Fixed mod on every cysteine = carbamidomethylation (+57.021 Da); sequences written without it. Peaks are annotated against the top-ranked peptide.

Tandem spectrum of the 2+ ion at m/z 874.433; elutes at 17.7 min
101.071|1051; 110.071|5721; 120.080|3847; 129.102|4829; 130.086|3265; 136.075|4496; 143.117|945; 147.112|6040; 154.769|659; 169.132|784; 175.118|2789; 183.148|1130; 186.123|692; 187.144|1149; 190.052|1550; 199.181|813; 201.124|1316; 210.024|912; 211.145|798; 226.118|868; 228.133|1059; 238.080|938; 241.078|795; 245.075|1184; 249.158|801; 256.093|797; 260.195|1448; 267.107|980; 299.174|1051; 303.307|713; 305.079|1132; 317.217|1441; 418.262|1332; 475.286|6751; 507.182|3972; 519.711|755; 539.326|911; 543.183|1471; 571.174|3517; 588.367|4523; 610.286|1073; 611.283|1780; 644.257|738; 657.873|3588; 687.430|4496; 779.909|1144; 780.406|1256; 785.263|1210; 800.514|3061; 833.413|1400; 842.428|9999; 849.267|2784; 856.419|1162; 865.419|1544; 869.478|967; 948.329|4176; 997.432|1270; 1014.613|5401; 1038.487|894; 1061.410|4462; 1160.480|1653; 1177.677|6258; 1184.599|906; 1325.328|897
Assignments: {"y1": 147.112, "y2": 260.195, "y3": 317.217, "y4": 418.262, "y5": 475.286, "y6": 588.367, "y7": 687.430, "y8": 800.514, "y10": 1014.613, "y11": 1177.677, "y12^2+": 657.873, "y14^2+": 779.909, "b1": 190.052, "b2": 305.079, "b4": 571.174, "b6": 849.267, "b7": 948.329, "b8": 1061.410, "b9": 1160.480, "y1-18": 129.102, "y1-17": 130.086, "b2-64": 241.078, "b4-64": 507.182, "b6-64": 785.263, "a4": 543.183, "precursor-64^2+": 842.428, "precursor-18^2+": 865.419, "DE internal": 245.075, "EH internal": 267.107, "H immonium": 110.071, "Y immonium": 136.075, "y14^2+ iso1": 780.406}
Best candidate: (ac)-M(ox)DEHYDVIVLGTGLK
Confidence: confident, 99%
Mods: acetylation on the N-terminus and oxidation on M1 | Chemical formula: C77H122N18O26S | Theoretical neutral mass: 1746.8498 Da | Bond coverage: 14 of 14 | Protein's organism: Dictyostelium discoideum | Observed mass: 1746.851 Da | Order not fixed by the main ion series: none

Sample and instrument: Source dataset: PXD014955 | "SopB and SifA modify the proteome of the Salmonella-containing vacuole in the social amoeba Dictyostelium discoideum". The study covers Dictyostelium discoideum and Salmonella enterica subsp. enterica serovar Typhimurium str. 14028S. The digestion used trypsin. Tandem mass spectra were obtained on Q Exactive by means of HCD fragmentation.